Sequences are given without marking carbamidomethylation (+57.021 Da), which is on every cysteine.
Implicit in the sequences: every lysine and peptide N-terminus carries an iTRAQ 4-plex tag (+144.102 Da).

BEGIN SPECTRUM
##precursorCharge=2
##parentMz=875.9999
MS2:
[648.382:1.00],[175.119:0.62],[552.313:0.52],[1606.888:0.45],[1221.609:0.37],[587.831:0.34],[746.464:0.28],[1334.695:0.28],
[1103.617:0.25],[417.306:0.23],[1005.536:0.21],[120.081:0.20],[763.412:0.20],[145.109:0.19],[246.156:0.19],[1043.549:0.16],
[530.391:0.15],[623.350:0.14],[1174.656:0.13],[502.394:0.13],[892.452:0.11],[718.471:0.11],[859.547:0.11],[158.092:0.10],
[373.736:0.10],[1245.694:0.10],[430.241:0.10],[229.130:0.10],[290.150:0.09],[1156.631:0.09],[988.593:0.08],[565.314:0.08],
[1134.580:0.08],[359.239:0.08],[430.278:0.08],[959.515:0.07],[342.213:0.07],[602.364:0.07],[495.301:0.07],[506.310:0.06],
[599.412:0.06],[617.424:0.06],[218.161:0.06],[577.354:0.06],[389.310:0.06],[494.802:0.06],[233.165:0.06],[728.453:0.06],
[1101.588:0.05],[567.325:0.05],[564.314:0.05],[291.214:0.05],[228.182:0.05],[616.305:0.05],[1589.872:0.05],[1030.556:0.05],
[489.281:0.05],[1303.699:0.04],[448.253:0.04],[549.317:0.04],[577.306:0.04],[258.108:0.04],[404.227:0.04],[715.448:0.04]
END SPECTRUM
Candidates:
* KISEIEDAAFLAR, almost certain
Modifications: only the fixed ones | Precursor mass error: -0.9 ppm | Share of listed intensity explained: 78% | Bond coverage: 12 of 12 | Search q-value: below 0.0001 | From protein: Erlin-2 (Erlin2, Q8BFZ9) | Position in protein: 241-253 | Taxon: Mus musculus | Order not shown by the fragments: none
Peak identities: y1 = 175.12, y2 = 246.16, y3 = 359.24, y4 = 506.31, y6 = 648.38, y7 = 763.41, y8 = 892.45, y9 = 1005.54, y10 = 1134.58, y11 = 1221.61, y12 = 1334.70, b1 = 417.31, b2 = 530.39, b3 = 617.42, b4 = 746.46, b5 = 859.55, b6 = 988.59, b6^2+ = 494.80, b7 = 1103.62, b7^2+ = 552.31, b8 = 1174.66, b8^2+ = 587.83, b9 = 1245.69, b9^2+ = 623.35, y1-17 = 158.09, y2-17 = 229.13, y3-17 = 342.21, y4-17 = 489.28, b3-18 = 599.41, b4-18 = 728.45, a1 = 389.31, a2 = 502.39, a4 = 718.47, int. DAA = 258.11, int. AAF = 290.15, immonium F = 120.08, whole tag = 145.11, b6^2+ isotope = 495.30

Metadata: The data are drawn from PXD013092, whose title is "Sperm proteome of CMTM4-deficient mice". Source organism: Mus musculus. The sample: material: sperm; itraq mix: Cmtm4 knockout and wild type. For digestion, trypsin was used. Mass spectrometer: Q Exactive.